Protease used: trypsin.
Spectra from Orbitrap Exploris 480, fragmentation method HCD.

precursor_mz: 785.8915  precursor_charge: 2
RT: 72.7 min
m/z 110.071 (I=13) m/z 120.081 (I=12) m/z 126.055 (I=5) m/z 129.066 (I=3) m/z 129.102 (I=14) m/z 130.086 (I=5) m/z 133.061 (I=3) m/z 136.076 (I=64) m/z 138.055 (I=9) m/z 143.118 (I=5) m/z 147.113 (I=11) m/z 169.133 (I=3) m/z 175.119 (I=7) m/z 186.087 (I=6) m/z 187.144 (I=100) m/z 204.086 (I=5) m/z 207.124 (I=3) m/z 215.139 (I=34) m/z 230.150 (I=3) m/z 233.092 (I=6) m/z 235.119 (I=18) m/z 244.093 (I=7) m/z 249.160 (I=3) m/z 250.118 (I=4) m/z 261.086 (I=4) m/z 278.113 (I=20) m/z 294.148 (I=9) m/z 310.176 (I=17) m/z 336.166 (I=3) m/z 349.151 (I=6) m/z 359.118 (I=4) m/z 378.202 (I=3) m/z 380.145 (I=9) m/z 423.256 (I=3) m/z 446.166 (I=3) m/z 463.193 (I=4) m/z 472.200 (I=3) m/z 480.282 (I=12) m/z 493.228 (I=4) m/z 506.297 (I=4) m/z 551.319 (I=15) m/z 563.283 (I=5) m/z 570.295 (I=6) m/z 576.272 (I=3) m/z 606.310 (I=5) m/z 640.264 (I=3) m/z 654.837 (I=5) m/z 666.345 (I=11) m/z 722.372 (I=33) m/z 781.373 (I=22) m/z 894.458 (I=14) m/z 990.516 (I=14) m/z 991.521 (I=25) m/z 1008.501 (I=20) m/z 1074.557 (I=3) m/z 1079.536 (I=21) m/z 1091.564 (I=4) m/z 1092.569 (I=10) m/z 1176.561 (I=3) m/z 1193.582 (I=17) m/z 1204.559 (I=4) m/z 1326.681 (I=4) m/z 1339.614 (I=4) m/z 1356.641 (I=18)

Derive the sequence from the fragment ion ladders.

The neutral mass calculated from the precursor m/z 785.8915 and charge 2+ is 1569.768 Da.

The y-ion series, read from the C-terminus, with a start of 19.018 (water plus a proton):
y1 147.113: +128.095 = K
y2 310.176: +163.063 = Y
y3 423.256: +113.080 = L/I
y4 480.282: +57.026 = G
y5 551.319: +71.037 = A
y6 666.345: +115.026 = D
y7 781.373: +115.028 = D
y8 894.458: +113.085 = L/I
y9 1008.501: +114.043 = N
y10 1079.536: +71.035 = A
y11 1193.582: +114.046 = N
y12 1356.641: +163.059 = Y
What remains between the final y ion and the whole peptide (MH+)? 214.13 = possibly L/I + T

b ladder (N-terminus first), start = proton (1.007):
b2 215.139: +214.132 = possibly L/I + T
b3 378.202: +163.063 = Y
b5 563.283: +185.081 = possibly A + N, or G + Q

Result: [214.132]YNANLDDAGLYK, incomplete where a mass is shown. L is written for L/I.

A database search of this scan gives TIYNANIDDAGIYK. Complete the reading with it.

TI weighs 214.132, for the gap of 214.132.
Calculated mass 1569.767 Da; observed 1569.768 Da.

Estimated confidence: firm
Labelled peaks: int(AG) at 129.07, y1-H2O at 129.10, y1-NH3 at 130.09, Imm-Y at 136.08, y1 at 147.11, int(NA) at 186.09, a2 at 187.14, b2 at 215.14, int(DAG) at 244.09, int(YN-CO) at 250.12, int(YN) at 278.11, y2 at 310.18, int(YNA) at 349.15, int(DDAG) at 359.12, b3 at 378.20, y3 at 423.26, int(YNAN) at 463.19, y4 at 480.28, y5 at 551.32, b5 at 563.28, y6 at 666.35, y7 at 781.37, y8 at 894.46, y9 at 1008.50, y10 at 1079.54, y11-NH3 at 1176.56, y11 at 1193.58, y12-NH3 at 1339.61, y12 at 1356.64